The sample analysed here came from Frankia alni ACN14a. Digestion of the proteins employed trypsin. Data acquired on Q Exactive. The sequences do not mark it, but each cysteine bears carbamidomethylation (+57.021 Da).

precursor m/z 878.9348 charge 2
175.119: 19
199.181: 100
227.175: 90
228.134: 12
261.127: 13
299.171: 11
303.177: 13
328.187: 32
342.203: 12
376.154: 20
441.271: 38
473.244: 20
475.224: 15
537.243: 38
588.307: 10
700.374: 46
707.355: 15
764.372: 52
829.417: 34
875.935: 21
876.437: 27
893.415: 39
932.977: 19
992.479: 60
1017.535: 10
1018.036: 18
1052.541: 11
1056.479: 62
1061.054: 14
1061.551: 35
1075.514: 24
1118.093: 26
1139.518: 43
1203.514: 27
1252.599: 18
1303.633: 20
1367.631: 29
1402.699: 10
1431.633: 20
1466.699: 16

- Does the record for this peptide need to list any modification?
  Yes, oxidation on M6 and oxidation on M14.

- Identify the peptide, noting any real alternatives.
  #1 LIVDLM(ox)YEGGISQM(ox)R (confidence 99%)

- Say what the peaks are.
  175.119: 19 [y1]
199.181: 100 [a2]
227.175: 90 [b2]
228.134: 12 [internal GGI]
261.127: 13 [internal LM(ox)]
299.171: 11 [?]
303.177: 13 [?]
328.187: 32 [internal IVD]
342.203: 12 [?]
376.154: 20 [internal DLM(ox)]
441.271: 38 [b4]
473.244: 20 [y4-CH4SO]
475.224: 15 [internal VDLM(ox)]
537.243: 38 [y4]
588.307: 10 [?]
700.374: 46 [y7-CH4SO]
707.355: 15 [y6]
764.372: 52 [y7]
829.417: 34 [y8-CH4SO]
875.935: 21 [?]
876.437: 27 [?]
893.415: 39 [y8]
932.977: 19 [?]
992.479: 60 [y9-CH4SO]
1017.535: 10 [?]
1018.036: 18 [?]
1052.541: 11 [?]
1056.479: 62 [y9]
1061.054: 14 [?]
1061.551: 35 [?]
1075.514: 24 [?]
1118.093: 26 [?]
1139.518: 43 [y10-CH4SO]
1203.514: 27 [y10]
1252.599: 18 [y11-CH4SO]
1303.633: 20 [?]
1367.631: 29 [y12-CH4SO]
1402.699: 10 [?]
1431.633: 20 [y12]
1466.699: 16 [y13-CH4SO]

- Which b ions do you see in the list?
  b2 and b4.

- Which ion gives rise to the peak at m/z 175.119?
  At m/z 175.119 the ion is y1, which denotes the last residue (R), charge 1+.

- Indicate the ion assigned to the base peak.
  The m/z 199.181 peak is a2, meaning the first 2 residues (LI), charge 1+, minus CO.